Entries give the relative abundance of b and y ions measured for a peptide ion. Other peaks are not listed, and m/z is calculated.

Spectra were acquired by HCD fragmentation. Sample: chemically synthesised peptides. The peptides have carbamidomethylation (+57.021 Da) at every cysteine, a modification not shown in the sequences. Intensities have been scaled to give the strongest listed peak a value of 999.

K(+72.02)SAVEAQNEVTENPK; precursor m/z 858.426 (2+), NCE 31
- 147.113;38 y1
- 244.166;285 y2
- 288.155;326 b2
- 358.208;171 y3
- 359.193;999 b3
- 450.725;3 b8^2
- 458.261;207 b4
- 465.730;1 y8^2
- 487.251;97 y4
- 529.759;5 y9^2
- 564.780;1 b10^2
- 565.278;4 y10^2
- 587.304;61 b5
- 588.299;290 y5
- 615.304;1 b11^2
- 629.799;5 y11^2
- 658.341;43 b6
- 679.333;10 y12^2
- 687.367;112 y6
- 758.368;3 y14^2
- 786.399;13 b7
- 816.410;135 y7
- 900.442;9 b8
- 930.453;214 y8
- 1029.485;25 b9
- 1058.511;176 y9
- 1128.553;13 b10
- 1129.548;353 y10
- 1229.601;8 b11
- 1258.591;400 y11
- 1357.659;189 y12
- 1358.643;96 b12
- 1428.697;148 y13
- 1472.686;7 b13
- 1515.729;68 y14
- 1569.739;2 b14

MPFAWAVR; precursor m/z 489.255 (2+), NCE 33
- 175.119;243 y1
- 229.101;84 b2
- 274.187;39 y2
- 345.224;144 y3
- 375.208;12 y6^2
- 376.169;148 b3
- 423.735;343 y7^2
- 447.206;26 b4
- 531.304;452 y4
- 602.341;961 y5
- 749.409;999 y6
- 846.462;709 y7

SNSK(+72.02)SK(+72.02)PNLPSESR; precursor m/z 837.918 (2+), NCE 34
- 175.119;365 y1
- 202.082;114 b2
- 262.151;176 y2
- 289.114;46 b3
- 478.226;51 y4
- 489.230;57 b4
- 575.278;567 y5
- 688.362;58 y6
- 899.458;999 y8
- 1099.574;72 y9
- 1100.558;243 b9
- 1186.606;176 y10

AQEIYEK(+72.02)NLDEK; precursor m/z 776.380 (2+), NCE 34
- 147.113;349 y1
- 200.103;999 b2
- 276.155;154 y2
- 329.146;901 b3
- 391.182;148 y3
- 442.230;76 b4
- 504.266;185 y4
- 618.309;316 y5
- 818.425;348 y6
- 934.452;122 b7
- 947.468;362 y7
- 1110.531;736 y8
- 1223.615;345 y9
- 1352.658;319 y10